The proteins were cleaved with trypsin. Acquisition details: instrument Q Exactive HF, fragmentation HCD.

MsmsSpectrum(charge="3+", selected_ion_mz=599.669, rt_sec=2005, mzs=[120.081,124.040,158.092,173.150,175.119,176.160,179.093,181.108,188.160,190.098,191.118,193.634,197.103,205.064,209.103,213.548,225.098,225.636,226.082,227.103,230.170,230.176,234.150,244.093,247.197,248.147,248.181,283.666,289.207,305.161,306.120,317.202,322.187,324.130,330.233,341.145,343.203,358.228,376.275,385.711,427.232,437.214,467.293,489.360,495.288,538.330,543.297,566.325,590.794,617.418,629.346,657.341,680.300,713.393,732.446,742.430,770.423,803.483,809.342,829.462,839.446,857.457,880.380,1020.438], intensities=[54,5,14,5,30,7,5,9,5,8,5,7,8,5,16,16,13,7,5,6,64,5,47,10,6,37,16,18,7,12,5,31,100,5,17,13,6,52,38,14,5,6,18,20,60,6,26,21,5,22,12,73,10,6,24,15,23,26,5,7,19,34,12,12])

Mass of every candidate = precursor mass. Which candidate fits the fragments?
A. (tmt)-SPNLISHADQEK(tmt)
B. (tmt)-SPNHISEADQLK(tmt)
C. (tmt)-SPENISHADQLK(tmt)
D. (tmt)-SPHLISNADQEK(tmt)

Answer: C, (tmt)-SPENISHADQLK(tmt). Tally of matched b and y ions: 2 for A, 7 for B, 11 for C and 2 for D.

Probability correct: 99%
Explained peaks: whole tag at 230.170 | a1 at 289.207 | b1 at 317.202 | int HAD at 324.130 | int PEN at 341.145 | y1 at 376.275 | y2 at 489.360 | b3 at 543.297 | b9++ at 590.794 | y3 at 617.418 | a4 at 629.346 | b4 at 657.341 | y4 at 732.446 | a5 at 742.430 | b5 at 770.423 | y5 at 803.483 | a6 at 829.462 | b6-H2O at 839.446 | b6 at 857.457
Apparently also in the isolation window: (tmt)-QHAFGM(ox)AENEDFR, 3+, precursor 599.61. Ions: y1 at 175.119 | y2 at 322.187 | y3 at 437.214 | b2 at 495.288 | b3 at 566.325 | y5 at 680.300 | b4 at 713.393 | y6 at 809.342 | y7 at 880.380